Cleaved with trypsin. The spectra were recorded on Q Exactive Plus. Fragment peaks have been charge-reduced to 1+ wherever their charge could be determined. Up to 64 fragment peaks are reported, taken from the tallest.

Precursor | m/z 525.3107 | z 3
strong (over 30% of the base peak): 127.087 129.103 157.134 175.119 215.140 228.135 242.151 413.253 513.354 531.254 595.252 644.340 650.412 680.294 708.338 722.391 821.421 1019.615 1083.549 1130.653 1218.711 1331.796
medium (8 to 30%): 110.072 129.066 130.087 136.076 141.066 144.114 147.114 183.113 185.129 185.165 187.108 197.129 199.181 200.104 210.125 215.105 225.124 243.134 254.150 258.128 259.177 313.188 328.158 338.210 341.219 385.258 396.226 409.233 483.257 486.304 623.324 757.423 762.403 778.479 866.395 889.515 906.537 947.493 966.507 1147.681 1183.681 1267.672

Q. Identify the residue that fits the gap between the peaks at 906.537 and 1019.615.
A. Measured gap 113.078 versus residue mass 113.084: a match to leucine or isoleucine (L/I).

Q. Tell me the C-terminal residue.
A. Arginine (R).

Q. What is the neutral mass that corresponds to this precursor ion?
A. Neutral mass: 1572.910 Da; formula: (m/z − 1.00728) × 3.

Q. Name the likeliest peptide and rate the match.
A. ELIAQLQQHPLKR
Confidence: 99%
Next best: n/a

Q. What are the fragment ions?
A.
175.119  y(1)
513.354  y(4)
650.412  y(5)
906.537  y(7)
1019.615  y(8)
1147.681  y(9)
1218.711  y(10)
1331.796  y(11)
243.134  b(2)
1130.653  y(9)-NH3
225.124  b(2)-H2O
338.210  b(3)-H2O
215.140  a(2)
313.188  IAQ internal
110.072  immonium H

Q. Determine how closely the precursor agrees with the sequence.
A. Against the calculated m/z of 525.3106, the error is +0.2 ppm.

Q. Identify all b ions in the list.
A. b2.

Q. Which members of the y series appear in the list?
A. y1, y4, y5, y7, y8, y9, y10 and y11.

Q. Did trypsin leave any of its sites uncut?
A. 1, on the C-terminal side of K12.